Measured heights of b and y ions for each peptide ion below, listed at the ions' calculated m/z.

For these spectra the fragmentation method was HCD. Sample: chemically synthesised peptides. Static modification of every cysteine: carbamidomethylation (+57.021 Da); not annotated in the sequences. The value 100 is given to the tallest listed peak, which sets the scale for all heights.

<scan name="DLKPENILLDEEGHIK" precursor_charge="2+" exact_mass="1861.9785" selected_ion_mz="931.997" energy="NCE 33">
<mz>147.1128 229.1183 260.1969 357.2133 397.2558 454.2773 583.3086 583.3198 697.3515 705.3616 705.3672 712.3624 753.8936 802.4017 810.4356 817.9410 827.3893 858.9438 874.4831 940.4734 1036.6038 1053.5575 1151.6306 1166.6416 1280.6732 1280.6844 1409.7158 1409.7271 1466.7373 1506.7799 1603.7963 1634.8748</mz>
<height>3 7 4 3 5 12 11 11 2 1 1 16 13 5 3 17 17 1 2 23 1 34 2 10 15 15 8 8 4 100 1 1</height>
<ion>"y1" "b2" "y2" "b3" "y3" "y4" "b5" "y5" "b6" "b12++" "y12++" "y6" "y13++" "b14++" "b7" "y14++" "y7" "b15++" "y15++" "y8" "b9" "y9" "b10" "y10" "b11" "y11" "b12" "y12" "b13" "y13" "b14" "y14"</ion>
</scan>

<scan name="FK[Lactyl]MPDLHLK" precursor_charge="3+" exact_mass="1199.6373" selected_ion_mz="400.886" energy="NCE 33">
<mz>147.1128 199.1315 255.6736 260.1969 348.1918 361.7134 397.2558 479.2323 510.3398 625.3668 722.4196</mz>
<height>45 24 16 40 100 54 50 17 38 20 68</height>
<ion>"y1" "y3++" "y4++" "y2" "b2" "y6++" "y3" "b3" "y4" "y5" "y6"</ion>
</scan>

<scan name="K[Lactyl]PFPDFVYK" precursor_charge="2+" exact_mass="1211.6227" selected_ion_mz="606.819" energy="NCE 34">
<mz>147.1128 298.1761 310.1761 384.7000 409.2445 445.2445 458.2342 506.7606 556.3130 657.3243 671.3399 768.3926 804.3926 903.4611 915.4611 1012.5139 1066.5244</mz>
<height>21 21 36 8 7 53 3 6 20 10 5 100 12 12 35 53 2</height>
<ion>"y1" "b2" "y2" "y6++" "y3" "b3" "y7++" "y8++" "y4" "b5" "y5" "y6" "b6" "b7" "y7" "y8" "b8"</ion>
</scan>

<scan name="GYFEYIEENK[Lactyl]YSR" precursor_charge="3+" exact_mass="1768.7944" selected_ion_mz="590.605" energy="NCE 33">
<mz>175.1190 221.0921 262.1510 368.1605 425.2143 497.2031 625.3304 739.3734 868.4159 997.4585 1110.5426 1273.6060</mz>
<height>76 31 53 22 100 10 40 53 56 79 24 14</height>
<ion>"y1" "b2" "y2" "b3" "y3" "b4" "y4" "y5" "y6" "y7" "y8" "y9"</ion>
</scan>

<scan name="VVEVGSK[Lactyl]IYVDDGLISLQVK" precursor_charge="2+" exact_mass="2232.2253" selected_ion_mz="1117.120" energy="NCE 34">
<mz>147.1128 199.1441 246.1812 328.1867 374.2398 427.2551 484.2766 487.3239 571.3086 574.3559 687.4399 771.4247 800.5240 857.5455 884.5088 930.5037 972.5724 1047.5721 1087.5994 1186.6677 1349.7311 1462.8152 1662.9313 1749.9633 1806.9847 1906.0532</mz>
<height>9 91 18 100 27 13 9 23 4 88 34 19 8 43 7 4 28 2 55 45 99 46 8 7 18 3</height>
<ion>"y1" "b2" "y2" "b3" "y3" "b4" "b5" "y4" "b6" "y5" "y6" "b7" "y7" "y8" "b8" "b17++" "y9" "b9" "y10" "y11" "y12" "y13" "y14" "y15" "y16" "y17"</ion>
</scan>

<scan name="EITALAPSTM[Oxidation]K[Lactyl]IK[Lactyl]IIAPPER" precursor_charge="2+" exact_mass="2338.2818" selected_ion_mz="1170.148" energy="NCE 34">
<mz>175.1190 243.1339 304.1616 344.1816 401.2143 415.2187 498.2671 528.3028 569.3042 599.3399 682.3882 795.4723 870.9819 995.5884 1108.6725 1308.7886 1643.9037 1740.9564 1811.9935</mz>
<height>16 11 2 11 8 28 100 8 49 4 27 18 5 33 16 10 2 27 6</height>
<ion>"y1" "b2" "y2" "b3" "y3" "b4" "y4" "b5" "y5" "b6" "y6" "y7" "y14++" "y8" "y9" "y10" "y13" "y14" "y15"</ion>
</scan>

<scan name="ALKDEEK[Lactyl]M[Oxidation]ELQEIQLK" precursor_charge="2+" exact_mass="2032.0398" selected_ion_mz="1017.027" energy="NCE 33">
<mz>147.1128 185.1284 260.1969 313.2234 388.2554 428.2504 501.3395 557.2930 581.7684 630.3821 686.3356 702.3398 758.4407 766.8611 871.5247 886.4517 887.4324 924.9666 1000.5673 1033.4871 1147.6028 1162.5297 1275.6136 1347.7189 1403.6722 1476.7615 1532.7148 1605.8040 1720.8309</mz>
<height>50 9 85 13 100 55 79 37 10 56 40 37 43 30 28 42 14 38 43 12 23 28 27 28 15 17 25 15 14</height>
<ion>"y1" "b2" "y2" "b3" "y3" "b4" "y4" "b5" "b9++" "y5" "b6" "b11++" "y6" "b12++" "y7" "b7" "b14++" "y14++" "y8" "b8" "y9" "b9" "b10" "y10" "b11" "y11" "b12" "y12" "y13"</ion>
</scan>